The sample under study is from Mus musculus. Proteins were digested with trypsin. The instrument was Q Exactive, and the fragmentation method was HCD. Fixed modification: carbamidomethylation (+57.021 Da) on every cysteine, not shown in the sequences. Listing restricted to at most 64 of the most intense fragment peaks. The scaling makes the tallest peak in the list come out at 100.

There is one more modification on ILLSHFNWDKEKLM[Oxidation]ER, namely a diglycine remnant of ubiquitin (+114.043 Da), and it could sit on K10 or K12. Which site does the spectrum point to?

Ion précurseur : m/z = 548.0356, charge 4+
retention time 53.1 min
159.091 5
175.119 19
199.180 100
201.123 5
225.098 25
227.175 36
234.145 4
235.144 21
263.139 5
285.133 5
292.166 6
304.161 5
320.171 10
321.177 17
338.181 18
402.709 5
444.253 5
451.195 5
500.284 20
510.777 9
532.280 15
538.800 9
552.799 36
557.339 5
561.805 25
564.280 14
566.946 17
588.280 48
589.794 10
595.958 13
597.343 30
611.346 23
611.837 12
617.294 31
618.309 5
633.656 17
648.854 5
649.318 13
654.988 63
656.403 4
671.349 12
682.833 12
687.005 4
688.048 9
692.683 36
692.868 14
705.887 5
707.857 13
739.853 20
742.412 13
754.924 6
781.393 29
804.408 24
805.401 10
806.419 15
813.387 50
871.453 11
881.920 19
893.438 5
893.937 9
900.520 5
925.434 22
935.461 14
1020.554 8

Take y5 at 806.419 and y6 at 935.461: this evidence fits K12 and not K10. So it is K12: ILLSHFNWDKEK[GG]LM[Oxidation]ER.

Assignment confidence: 99%
Fragment matches: 175.12: y1 +R | 304.16: y2 +E | 451.20: y3 +M[Oxidation] | 564.28: y4 +L | 806.42: y5 +K[GG] | 935.46: y6 +E | 532.28: y7^2 +K | 589.79: y8^2 +D | 682.83: y9^2 +W | 739.85: y10^2 +N | 813.39: y11^2 +F | 881.92: y12^2 +H | 588.28: y12^3 | 925.43: y13^2 +S | 617.29: y13^3 | 654.99: y14^3 +L | 692.68: y15^3 +L | 227.18: b2 +IL | 500.28: y4-CH4SO | 707.86: y10-CH4SO^2 | 781.39: y11-CH4SO^2 | 893.44: y13-CH4SO^2 | 199.18: a2 | 201.12: int(LS) | 225.10: int(SH) | 285.13: int(HF) | 320.17: int(LSH-H2O) | 338.18: int(LSH) | 159.09: immonium W | 893.94: y13-CH4SO^2 M+1